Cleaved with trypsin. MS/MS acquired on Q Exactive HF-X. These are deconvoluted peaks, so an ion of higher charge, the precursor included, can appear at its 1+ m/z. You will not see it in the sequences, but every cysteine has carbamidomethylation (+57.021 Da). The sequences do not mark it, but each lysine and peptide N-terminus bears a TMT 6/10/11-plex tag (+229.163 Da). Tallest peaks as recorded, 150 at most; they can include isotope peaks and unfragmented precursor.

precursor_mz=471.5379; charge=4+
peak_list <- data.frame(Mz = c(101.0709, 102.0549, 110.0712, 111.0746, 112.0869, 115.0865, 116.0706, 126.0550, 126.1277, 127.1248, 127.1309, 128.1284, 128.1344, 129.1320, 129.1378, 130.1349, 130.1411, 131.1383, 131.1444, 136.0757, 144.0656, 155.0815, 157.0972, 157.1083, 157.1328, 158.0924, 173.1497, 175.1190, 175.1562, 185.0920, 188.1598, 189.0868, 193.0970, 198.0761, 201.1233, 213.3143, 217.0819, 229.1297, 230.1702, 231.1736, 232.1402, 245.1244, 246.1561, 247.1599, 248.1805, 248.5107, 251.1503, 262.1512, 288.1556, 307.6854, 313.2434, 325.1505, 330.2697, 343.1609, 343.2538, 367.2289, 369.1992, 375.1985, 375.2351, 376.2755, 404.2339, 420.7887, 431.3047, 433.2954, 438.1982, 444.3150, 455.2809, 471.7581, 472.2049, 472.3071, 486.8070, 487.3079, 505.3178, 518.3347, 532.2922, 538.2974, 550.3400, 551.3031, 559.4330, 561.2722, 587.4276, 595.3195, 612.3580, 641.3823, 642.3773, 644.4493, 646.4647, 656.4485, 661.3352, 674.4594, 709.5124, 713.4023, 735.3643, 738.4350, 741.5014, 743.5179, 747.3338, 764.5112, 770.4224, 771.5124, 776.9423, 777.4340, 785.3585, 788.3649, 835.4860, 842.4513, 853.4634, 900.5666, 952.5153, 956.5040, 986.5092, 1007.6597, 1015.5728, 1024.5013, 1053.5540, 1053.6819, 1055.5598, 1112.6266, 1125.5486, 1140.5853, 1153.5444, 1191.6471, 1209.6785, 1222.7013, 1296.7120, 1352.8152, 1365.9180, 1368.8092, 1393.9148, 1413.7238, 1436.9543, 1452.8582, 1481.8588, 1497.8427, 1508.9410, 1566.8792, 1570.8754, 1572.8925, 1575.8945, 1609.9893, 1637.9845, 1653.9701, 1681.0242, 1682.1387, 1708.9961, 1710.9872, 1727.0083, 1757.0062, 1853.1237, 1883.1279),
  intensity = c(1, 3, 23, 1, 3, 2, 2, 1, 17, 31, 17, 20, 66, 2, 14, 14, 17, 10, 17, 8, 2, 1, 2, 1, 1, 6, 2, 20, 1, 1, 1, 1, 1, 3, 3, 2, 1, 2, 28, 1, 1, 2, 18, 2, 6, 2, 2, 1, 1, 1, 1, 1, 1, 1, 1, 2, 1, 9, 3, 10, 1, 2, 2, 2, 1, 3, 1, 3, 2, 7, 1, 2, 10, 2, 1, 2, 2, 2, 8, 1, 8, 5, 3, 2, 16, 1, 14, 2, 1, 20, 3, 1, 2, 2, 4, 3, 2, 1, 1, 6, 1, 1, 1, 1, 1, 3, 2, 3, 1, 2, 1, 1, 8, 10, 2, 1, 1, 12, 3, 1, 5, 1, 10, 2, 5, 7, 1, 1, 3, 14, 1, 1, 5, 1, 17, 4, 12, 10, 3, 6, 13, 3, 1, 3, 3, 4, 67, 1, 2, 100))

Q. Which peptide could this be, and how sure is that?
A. KSPPPAKDEAR, 99%

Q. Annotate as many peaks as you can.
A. 102.0549: Imm-E | 112.0869: Imm-R-NH3 | 126.1277: reporter | 127.1248: reporter | 127.1309: reporter | 128.1284: reporter | 128.1344: reporter | 129.1320: reporter | 129.1378: reporter | 130.1349: reporter | 130.1411: reporter | 131.1383: reporter | 131.1444: reporter | 157.1083: y(1)-H2O | 158.0924: y(1)-NH3 | 175.1190: y(1) | 229.1297: y(2)-NH3 | 230.1702: cleaved tag | 231.1736: cleaved tag isotope | 246.1561: y(2) | 247.1599: y(2) isotope | 375.1985: y(3) | 559.4330: a(1) | 587.4276: b(1) | 641.3823: internal PAKD | 646.4647: a(2) | 656.4485: b(2)-H2O | 674.4594: b(2) | 738.4350: internal PPAKD | 743.5179: a(3) | 770.4224: internal PAKDE | 771.5124: b(3) | 835.4860: internal PPPAKD | 1015.5728: y(7) | 1112.6266: y(8) | 1209.6785: y(9) | 1296.7120: y(10) | 1365.9180: a(7) | 1393.9148: b(7) | 1508.9410: b(8) | 1609.9893: a(9) | 1637.9845: b(9) | 1883.1279: prec